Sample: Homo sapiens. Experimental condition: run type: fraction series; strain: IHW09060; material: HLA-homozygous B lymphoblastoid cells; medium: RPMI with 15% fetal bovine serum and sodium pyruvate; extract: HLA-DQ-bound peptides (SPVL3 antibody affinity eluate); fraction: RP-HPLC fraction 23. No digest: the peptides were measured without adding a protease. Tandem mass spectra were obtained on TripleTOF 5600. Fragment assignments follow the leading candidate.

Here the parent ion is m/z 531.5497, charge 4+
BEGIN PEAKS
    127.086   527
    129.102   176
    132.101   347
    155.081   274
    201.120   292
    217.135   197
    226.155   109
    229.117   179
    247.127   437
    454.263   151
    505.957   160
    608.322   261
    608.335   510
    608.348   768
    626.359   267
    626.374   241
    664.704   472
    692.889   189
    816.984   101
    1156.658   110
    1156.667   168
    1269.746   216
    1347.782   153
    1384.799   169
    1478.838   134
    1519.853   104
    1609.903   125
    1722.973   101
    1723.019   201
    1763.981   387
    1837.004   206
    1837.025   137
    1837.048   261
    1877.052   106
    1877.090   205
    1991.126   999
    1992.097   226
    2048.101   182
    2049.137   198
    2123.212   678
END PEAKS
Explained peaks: 132.10 y1; 247.13 y2; 505.96 y12+++; 155.08 b2; 608.34 b6; 1519.85 b13; 816.98 b14++; 1763.98 b15; 1877.05 b16; 626.36 b16+++; 1992.10 b17; 664.70 b17+++; 229.12 y2-H2O; 692.89 y11-H2O++; 2048.10 y17-H2O; 2049.14 y17-NH3; 127.09 a2; 226.16 internal-PK; 454.26 internal-PKLD
Match: GPPKLDIRKEEKQIMIDI - very likely, 90%
Modified residues: none; Precursor error: -5.8 ppm; Share of listed intensity explained: 46%; Neutral mass: 2122.170 Da; Residues the ladder does not order: G1-P2, P3-D6, I7-Q13